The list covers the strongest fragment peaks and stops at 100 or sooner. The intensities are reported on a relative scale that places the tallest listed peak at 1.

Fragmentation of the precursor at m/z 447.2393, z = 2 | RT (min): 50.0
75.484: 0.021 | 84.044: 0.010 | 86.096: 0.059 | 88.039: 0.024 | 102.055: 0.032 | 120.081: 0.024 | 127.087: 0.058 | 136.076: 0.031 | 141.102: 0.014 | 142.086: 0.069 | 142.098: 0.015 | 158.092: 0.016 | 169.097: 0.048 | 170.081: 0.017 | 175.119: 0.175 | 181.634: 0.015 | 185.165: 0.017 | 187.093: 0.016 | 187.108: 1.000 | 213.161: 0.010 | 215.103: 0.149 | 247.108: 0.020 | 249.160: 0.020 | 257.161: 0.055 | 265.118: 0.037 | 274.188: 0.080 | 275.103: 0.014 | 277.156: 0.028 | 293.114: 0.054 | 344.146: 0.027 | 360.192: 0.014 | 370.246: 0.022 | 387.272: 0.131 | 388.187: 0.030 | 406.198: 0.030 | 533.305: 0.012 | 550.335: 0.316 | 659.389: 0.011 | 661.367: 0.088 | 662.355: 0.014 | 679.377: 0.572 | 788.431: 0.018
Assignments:
84.044,immonium E-H2O
86.096,immonium L/I
88.039,a1
102.055,immonium E
136.076,immonium Y
158.092,y1-NH3
175.119,y1
185.165,int. LV-CO
187.108,a2
213.161,int. LV
215.103,b2
249.160,int. YL-CO
257.161,y2-NH3
265.118,int. EY-CO
274.188,y2
275.103,int. EY-H2O
277.156,int. YL
293.114,int. EY
344.146,b3
370.246,y3-NH3
387.272,y3
388.187,int. EYL-H2O
406.198,int. EYL
533.305,y4-NH3
550.335,y4
661.367,y5-H2O
662.355,y5-NH3
679.377,y5
Peptide matches:
1. DVEYLVR (0.99)
Theoretical neutral mass: 892.4654 Da | Share of listed intensity explained: 89% | Order taken from the database: D1-V2

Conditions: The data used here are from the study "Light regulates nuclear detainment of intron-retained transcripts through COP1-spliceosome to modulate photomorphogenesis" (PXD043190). Origin (species): Arabidopsis thaliana. The peptides result from digestion with trypsin. Mass spectrometer: Orbitrap Fusion. Fragmentation method: HCD.